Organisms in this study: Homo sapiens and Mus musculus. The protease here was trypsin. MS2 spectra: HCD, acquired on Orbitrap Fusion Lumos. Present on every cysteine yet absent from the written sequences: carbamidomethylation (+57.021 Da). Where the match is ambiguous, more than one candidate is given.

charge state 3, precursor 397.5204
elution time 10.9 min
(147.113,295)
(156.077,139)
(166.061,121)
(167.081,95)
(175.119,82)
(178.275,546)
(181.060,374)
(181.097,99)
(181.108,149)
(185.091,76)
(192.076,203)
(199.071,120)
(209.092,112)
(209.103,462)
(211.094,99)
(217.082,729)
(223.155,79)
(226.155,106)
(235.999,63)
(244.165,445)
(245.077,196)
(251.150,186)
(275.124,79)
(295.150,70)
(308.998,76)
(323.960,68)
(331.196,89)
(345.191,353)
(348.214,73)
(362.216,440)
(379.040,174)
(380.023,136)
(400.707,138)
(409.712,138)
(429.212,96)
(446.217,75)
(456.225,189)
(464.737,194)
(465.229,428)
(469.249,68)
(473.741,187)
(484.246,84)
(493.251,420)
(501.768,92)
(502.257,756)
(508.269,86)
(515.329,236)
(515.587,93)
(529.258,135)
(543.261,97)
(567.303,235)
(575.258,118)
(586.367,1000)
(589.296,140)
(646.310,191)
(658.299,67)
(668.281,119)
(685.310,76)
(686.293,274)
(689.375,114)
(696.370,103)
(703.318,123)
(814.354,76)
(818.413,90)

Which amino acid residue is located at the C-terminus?
Lysine, i.e. K.

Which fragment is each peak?
147.113: y1 +K
244.165: y2 +P
331.196: y3 +S
689.375: y6 +MRA
345.191: y6++
818.413: y7 +E
409.712: y7++
473.741: y8++ +Q
245.077: b2 +DE
226.155: y2-H2O
400.707: y7-H2O++
464.737: y8-H2O++
465.229: y8-NH3++
529.258: y9-H2O++
217.082: a2
446.217: internal-MRAS

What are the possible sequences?
DEQEMRASPK - 99%

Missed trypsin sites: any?
Count: 1. Location: after R6.

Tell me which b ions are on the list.
b2.

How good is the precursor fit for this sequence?
The computed m/z is 397.5205; the error is therefore -0.3 ppm.

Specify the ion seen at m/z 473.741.
mz=473.741; ion=y8++; description=the last 8 residues (QEMRASPK), charge 2+